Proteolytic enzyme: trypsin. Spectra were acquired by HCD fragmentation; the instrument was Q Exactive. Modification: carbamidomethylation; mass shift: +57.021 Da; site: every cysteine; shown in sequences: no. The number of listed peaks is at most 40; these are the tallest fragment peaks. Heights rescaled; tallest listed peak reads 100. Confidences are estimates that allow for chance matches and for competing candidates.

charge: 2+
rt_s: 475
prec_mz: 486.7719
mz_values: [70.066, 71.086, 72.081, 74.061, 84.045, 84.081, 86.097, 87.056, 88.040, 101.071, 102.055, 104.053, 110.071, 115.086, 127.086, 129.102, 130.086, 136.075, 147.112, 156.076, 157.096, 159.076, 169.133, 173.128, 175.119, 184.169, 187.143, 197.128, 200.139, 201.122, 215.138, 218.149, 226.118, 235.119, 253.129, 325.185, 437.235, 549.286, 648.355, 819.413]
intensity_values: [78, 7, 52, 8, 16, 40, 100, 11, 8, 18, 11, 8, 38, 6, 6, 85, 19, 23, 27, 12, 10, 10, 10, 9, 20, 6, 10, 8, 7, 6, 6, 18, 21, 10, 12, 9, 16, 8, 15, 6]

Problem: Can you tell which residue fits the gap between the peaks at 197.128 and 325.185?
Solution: The spacing of 128.057 matches glutamine (Q), whose residue mass is 128.059.

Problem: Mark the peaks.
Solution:
| m/z | ion |
|---|---|
| 147.112 | y1 |
| 218.149 | y2 |
| 549.286 | y5 |
| 648.355 | y6 |
| 437.235 | y8 2+ |
| 197.128 | b2 |
| 325.185 | b3 |
| 129.102 | y1-H2O |
| 130.086 | y1-NH3 |
| 200.139 | y2-H2O |
| 201.122 | y2-NH3 |
| 169.133 | a2 |
| 70.066 | P immonium |
| 72.081 | V immonium |
| 74.061 | T immonium |
| 84.045 | E-H2O immonium |
| 84.081 | K-NH3 immonium |
| 101.071 | Q immonium |
| 102.055 | E immonium |

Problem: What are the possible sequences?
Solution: VPQVTTEAK (99%)

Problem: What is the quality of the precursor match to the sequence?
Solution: theoretical_mz=486.7717; error=+0.5 ppm.

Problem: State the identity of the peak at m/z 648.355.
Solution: For m/z 648.355, the assignment is y6: the last 6 residues (VTTEAK), charge 1+.